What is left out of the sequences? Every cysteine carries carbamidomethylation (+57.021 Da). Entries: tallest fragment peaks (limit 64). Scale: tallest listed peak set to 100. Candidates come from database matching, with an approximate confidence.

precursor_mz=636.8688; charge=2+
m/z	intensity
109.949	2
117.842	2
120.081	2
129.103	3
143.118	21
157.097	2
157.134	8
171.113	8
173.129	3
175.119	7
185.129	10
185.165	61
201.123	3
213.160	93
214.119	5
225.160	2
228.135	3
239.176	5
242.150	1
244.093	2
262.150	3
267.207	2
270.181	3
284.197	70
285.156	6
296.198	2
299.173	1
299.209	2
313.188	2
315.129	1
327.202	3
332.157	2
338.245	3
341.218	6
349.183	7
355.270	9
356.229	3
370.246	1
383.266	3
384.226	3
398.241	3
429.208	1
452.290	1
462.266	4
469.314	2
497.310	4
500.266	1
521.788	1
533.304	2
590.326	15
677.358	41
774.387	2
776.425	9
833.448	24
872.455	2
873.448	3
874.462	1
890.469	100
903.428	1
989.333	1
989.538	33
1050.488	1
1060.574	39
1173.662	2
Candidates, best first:
  VLAVGGVSGALSSR (prob. 99%)
Modifications: none
Formula: C54H97N17O18
Monoisotopic mass: 1271.7197 Da
Error: +2.6 ppm
Bonds covered: 13 of 13
Taxon: Chlamydomonas reinhardtii
Observed mass: 1271.723 Da
Order not fixed by the main ion series: none
Assignments: 890.47 (y10); 213.16 (b2); 284.20 (b3); 185.17 (a2); 677.36 (y7); 1060.57 (y12); 989.54 (y11); 833.45 (y9); 143.12 (int(AV-28)); 590.33 (y6); 185.13 (int(LA)); 776.43 (y8); 355.27 (a4); 157.13 (int(LA-28)); 171.11 (int(AV)); 349.18 (y3); 175.12 (y1); 341.22 (int(LAVG)); 285.16 (int(AVGG)); 214.12 (int(VGG)); 462.27 (y4); 497.31 (b6); 201.12 (int(LS)); 173.13 (int(LS-28)); 228.14 (int(AVG)); 129.10 (int(VG-28)); 262.15 (y2); 873.45 (y10-17); 383.27 (b4); 469.31 (a6); 872.46 (y10-18); 313.19 (int(VGGV)); 533.30 (y5); 332.16 (y3-17); 1173.66 (y13); 157.10 (int(VG)); 242.15 (int(GAL)); 521.79 (y12-18^2+)

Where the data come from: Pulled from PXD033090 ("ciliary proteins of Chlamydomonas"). Material from Chlamydomonas reinhardtii was analysed. Sample details: strain: 21gr (CC-1690, mt+); genotype: wild type; material: cilia. Cleavage enzyme: trypsin. Data were collected with HCD fragmentation on Q Exactive HF.